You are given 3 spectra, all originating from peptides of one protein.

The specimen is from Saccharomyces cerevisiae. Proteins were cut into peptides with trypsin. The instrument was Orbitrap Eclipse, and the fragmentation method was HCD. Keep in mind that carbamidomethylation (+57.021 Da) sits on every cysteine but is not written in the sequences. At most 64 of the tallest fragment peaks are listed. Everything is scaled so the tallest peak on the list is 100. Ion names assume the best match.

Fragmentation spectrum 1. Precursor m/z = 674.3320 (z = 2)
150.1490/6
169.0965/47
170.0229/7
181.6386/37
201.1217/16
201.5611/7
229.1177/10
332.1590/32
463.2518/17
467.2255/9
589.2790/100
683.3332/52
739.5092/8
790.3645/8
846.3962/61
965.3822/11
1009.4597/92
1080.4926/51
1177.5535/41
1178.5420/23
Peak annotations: 463.2518 = y5, 683.3332 = y7, 846.3962 = y8, 1009.4597 = y9, 1080.4926 = y10, 1177.5535 = y11, 589.2790 = y11²⁺, 169.0965 = internal PA, 332.1590 = internal PAY
Peptide: GIPAYYGYGGTTK
Reliability: confident, 99%

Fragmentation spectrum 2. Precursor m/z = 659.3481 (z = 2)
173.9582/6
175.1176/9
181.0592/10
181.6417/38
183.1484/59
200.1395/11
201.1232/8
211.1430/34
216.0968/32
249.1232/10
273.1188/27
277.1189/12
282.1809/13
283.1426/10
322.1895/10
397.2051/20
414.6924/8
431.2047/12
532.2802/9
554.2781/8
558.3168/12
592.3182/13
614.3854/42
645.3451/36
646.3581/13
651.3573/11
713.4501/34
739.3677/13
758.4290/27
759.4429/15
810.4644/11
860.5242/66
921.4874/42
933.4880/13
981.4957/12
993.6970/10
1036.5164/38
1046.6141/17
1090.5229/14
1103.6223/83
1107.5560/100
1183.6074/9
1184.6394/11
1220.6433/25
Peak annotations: 175.1176 = y1, 322.1895 = y2, 558.3168 = y4, 645.3451 = y5, 758.4290 = y6, 921.4874 = y7, 1036.5164 = y8, 1107.5560 = y9, 554.2781 = y9²⁺, 1220.6433 = y10, 211.1430 = b2, 282.1809 = b3, 397.2051 = b4, 1090.5229 = y9-NH3, 183.1484 = a2, 201.1232 = internal LS
Peptide: PLADYLSVHFR
Reliability: confident, 99%

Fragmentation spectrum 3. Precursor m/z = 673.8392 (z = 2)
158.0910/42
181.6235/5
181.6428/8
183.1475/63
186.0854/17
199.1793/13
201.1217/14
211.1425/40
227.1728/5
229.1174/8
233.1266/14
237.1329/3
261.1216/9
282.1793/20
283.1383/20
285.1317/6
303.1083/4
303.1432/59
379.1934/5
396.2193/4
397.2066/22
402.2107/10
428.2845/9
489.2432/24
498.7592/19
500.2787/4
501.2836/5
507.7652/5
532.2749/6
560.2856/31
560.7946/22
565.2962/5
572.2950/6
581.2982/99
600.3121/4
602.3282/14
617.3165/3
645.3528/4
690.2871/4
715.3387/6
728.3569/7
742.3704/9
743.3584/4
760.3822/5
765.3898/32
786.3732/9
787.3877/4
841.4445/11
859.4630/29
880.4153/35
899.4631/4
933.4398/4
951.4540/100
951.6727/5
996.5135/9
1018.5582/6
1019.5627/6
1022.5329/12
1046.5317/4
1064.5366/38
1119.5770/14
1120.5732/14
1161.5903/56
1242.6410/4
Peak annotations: 303.1432 = y2, 402.2107 = y3, 489.2432 = y4, 602.3282 = y5, 765.3898 = y6, 880.4153 = y7, 951.4540 = y8, 1064.5366 = y9, 1161.5903 = y10, 581.2982 = y10²⁺, 186.0854 = b2, 283.1383 = b3, 396.2193 = b4, 285.1317 = y2-H2O, 933.4398 = y8-H2O, 1046.5317 = y9-H2O, 572.2950 = y10-H2O²⁺, 379.1934 = b4-NH3, 158.0910 = a2, 183.1475 = internal PL-CO, 201.1217 = internal LS, 211.1425 = internal PL, 237.1329 = internal VH, 282.1793 = internal APL, 397.2066 = internal PLAD
Peptide: NAPLADYLSVHF
Reliability: confident, 99%

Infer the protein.
Probable circularly permuted 1,3-beta-glucanase YJL171C (TOH1, P46992).

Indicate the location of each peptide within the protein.
NAPLADYLSVHF (68-79), PLADYLSVHFR (70-80), GIPAYYGYGGTTK (192-204).

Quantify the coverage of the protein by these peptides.
In residues: 26 of 396, or 7%.